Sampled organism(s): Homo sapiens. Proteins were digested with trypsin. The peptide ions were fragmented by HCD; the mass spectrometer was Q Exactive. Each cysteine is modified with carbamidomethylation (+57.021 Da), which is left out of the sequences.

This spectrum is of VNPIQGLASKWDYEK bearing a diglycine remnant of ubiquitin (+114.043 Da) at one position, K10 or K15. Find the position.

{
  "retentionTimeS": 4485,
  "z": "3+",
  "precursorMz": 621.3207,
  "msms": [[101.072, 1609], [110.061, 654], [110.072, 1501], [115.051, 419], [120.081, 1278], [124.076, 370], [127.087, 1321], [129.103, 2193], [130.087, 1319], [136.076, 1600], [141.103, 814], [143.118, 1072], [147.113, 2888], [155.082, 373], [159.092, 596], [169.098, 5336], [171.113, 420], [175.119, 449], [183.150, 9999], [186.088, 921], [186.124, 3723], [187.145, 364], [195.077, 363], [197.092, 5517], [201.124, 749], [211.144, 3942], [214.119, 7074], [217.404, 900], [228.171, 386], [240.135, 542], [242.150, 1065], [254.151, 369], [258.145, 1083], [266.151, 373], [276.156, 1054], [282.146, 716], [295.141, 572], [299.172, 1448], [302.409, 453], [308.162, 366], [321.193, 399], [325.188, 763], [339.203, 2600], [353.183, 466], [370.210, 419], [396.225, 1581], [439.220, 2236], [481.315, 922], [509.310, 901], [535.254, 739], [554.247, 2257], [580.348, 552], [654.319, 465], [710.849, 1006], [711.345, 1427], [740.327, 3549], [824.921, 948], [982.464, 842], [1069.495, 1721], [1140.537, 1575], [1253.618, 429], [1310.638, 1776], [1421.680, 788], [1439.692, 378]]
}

Localized to K10: VNPIQGLASK[GG]WDYEK. The assignment to K10 agrees with y1 at 147.113, y4 at 554.247 and y5 at 740.327, while the assignment to K15 does not.

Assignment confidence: very high, 99%
Assignments: immonium Q (101.07); y1-H2O (129.10); y1-NH3 (130.09); immonium Y (136.08); int(GL-CO) (143.12); y1 (147.11); immonium W (159.09); int(GL) (171.11); int(PI-CO) (183.15); int(QG) (186.09); a2 (186.12); b2-NH3 (197.09); int(PI) (211.14); b2 (214.12); int(IQ) (242.15); y2-H2O (258.15); y2 (276.16); int(IQG) (299.17); int(NPI) (325.19); int(PIQ) (339.20); int(QGLA) (370.21); int(PIQG) (396.23); y3 (439.22); int(PIQGL) (509.31); y7(2+) (535.25); y4 (554.25); int(PIQGLA) (580.35); y11-H2O(2+) (710.85); y11-NH3(2+) (711.35); y5 (740.33); y13(2+) (824.92); y6 (982.46); y7 (1069.50); y8 (1140.54); y9 (1253.62); y10 (1310.64); y11-NH3 (1421.68)